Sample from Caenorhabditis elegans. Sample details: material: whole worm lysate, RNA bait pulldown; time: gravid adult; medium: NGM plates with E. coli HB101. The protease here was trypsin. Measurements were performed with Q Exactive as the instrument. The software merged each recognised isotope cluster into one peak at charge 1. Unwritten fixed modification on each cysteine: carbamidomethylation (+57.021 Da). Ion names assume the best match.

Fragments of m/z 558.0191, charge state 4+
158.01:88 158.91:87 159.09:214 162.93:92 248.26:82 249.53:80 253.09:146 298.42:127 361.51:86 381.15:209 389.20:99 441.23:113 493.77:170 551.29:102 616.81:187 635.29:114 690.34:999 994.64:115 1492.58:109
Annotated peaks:
mz,ion
493.77,y9++
551.29,y10++ +D
616.81,y11++ +M
690.34,y12++ +F
253.09,b2+ +DH
381.15,b3+ +Q
Potential peptides:
1. DHQPCIVFMDEIDAIGGRR [90%]
Modifications: only the fixed ones | Chemical formula: C94H149N29O30S2 | Calculated mass: 2228.0467 Da | Error: +0.3 ppm | Matched intensity: 56% | Organism: Caenorhabditis elegans | Measured neutral mass: 2228.047 Da | Residues the ladder does not order: D1-H2, P4-V7, E11-R19